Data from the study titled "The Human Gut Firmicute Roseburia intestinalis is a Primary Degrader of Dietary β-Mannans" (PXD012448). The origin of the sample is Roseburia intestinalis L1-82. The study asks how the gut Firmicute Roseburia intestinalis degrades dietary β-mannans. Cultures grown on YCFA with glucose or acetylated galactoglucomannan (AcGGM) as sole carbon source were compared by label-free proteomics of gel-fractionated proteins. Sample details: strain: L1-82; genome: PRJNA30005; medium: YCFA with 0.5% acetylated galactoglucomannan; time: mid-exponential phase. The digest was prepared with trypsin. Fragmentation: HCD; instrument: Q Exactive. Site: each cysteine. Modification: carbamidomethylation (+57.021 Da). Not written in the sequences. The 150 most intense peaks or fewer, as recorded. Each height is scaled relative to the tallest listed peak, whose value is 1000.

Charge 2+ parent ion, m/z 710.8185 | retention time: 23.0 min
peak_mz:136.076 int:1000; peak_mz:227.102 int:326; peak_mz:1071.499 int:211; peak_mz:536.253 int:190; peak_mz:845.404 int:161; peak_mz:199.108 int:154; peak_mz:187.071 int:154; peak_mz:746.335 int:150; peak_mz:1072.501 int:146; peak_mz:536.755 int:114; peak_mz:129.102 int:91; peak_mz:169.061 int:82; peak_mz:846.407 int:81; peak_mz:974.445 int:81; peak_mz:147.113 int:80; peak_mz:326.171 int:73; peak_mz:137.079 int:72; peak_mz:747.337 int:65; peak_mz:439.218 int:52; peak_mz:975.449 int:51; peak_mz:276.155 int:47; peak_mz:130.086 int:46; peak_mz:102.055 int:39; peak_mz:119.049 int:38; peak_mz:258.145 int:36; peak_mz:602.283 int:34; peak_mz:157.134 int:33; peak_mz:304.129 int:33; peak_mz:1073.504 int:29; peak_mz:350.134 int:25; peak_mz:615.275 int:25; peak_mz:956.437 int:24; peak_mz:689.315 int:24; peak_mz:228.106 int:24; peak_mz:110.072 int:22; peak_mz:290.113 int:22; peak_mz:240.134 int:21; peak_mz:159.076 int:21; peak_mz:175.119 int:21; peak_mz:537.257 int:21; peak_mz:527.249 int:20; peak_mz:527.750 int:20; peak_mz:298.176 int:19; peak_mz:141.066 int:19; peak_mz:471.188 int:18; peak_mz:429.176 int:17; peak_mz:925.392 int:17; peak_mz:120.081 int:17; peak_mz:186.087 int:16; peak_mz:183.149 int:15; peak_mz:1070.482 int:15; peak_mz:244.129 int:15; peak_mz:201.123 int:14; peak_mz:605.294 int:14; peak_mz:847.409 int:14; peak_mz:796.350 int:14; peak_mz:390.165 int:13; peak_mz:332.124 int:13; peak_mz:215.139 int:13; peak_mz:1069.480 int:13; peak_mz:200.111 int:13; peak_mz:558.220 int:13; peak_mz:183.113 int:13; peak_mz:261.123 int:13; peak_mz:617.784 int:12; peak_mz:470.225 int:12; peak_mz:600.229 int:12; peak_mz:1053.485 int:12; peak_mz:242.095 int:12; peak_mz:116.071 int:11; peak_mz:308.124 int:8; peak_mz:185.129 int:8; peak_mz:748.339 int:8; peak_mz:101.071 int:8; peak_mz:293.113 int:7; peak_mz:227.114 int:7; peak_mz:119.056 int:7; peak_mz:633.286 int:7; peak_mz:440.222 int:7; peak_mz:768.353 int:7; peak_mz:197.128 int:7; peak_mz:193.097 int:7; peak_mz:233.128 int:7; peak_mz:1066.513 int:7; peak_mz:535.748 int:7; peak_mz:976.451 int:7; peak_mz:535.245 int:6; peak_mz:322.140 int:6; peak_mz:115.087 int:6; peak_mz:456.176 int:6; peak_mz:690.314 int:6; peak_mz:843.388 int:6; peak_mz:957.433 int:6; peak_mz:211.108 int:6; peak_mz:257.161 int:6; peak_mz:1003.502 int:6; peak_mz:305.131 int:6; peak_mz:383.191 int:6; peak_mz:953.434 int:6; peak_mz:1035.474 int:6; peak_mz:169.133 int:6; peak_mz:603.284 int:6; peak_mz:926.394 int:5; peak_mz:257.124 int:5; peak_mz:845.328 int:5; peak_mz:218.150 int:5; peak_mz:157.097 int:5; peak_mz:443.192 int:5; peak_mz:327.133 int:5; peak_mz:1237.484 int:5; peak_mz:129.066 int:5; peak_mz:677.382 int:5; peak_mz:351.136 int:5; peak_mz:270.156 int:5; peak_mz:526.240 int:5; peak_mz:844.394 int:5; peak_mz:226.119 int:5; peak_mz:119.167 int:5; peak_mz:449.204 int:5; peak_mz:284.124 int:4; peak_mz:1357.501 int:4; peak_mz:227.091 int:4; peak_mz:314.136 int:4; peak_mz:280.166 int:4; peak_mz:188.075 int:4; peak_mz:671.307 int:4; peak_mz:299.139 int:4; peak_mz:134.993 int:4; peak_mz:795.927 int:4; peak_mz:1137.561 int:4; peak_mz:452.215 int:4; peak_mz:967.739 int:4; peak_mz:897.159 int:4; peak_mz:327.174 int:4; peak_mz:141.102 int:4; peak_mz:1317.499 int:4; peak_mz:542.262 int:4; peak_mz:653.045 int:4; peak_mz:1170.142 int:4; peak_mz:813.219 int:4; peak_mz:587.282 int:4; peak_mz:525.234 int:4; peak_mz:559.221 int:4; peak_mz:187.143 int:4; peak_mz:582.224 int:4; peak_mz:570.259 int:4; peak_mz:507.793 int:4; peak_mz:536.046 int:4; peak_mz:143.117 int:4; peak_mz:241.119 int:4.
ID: EGYPEVGSYYEK, 0.99
Molecular formula: C65H89N13O23; Mass error: +2.1 ppm; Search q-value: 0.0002
Peaks accounted for: 102.055 a1, 129.102 y1-18, 130.086 y1-17, 136.076 Y immonium, 137.079 Y immonium iso1, 147.113 y1, 157.097 int VG, 159.076 a2, 169.061 b2-18, 187.071 b2, 188.075 b2 iso1, 199.108 int PE-28, 200.111 int PE-28 iso1, 226.119 int VGS-18, 227.102 int PE, 228.106 int PE iso1, 233.128 int YP-28, 244.129 int VGS, 258.145 y2-18, 261.123 int YP, 276.155 y2, 290.113 int GSY-18, 293.113 int YE, 299.139 int YY-28, 308.124 int GSY, 322.140 a3, 326.171 int PEV, 327.133 int YY, 327.174 int PEV iso1, 332.124 b3-18, 350.134 b3, 351.136 b3 iso1, 383.191 int PEVG, 390.165 int YPE, 429.176 b4-18, 439.218 y3, 440.222 y3 iso1, 456.176 int YYE, 470.225 int PEVGS, 471.188 int GSYY, 527.249 y9-18^2, 527.750 y9-18^2 iso1, 536.253 y9^2, 536.755 y9^2 iso1, 537.257 y9^2 iso2, 558.220 b5-18, 559.221 b5-18 iso1, 602.283 y4, 603.284 y4 iso1, 617.784 y10^2, 633.286 int PEVGSY, 671.307 y5-18, 689.315 y5, 690.314 y5 iso1, 746.335 y6, 747.337 y6 iso1, 748.339 y6 iso2, 845.404 y7, 846.407 y7 iso1, 847.409 y7 iso2, 956.437 y8-18, 957.433 y8-18 iso1, 974.445 y8, 975.449 y8 iso1, 976.451 y8 iso2, 1053.485 y9-18, 1071.499 y9, 1072.501 y9 iso1, 1073.504 y9 iso2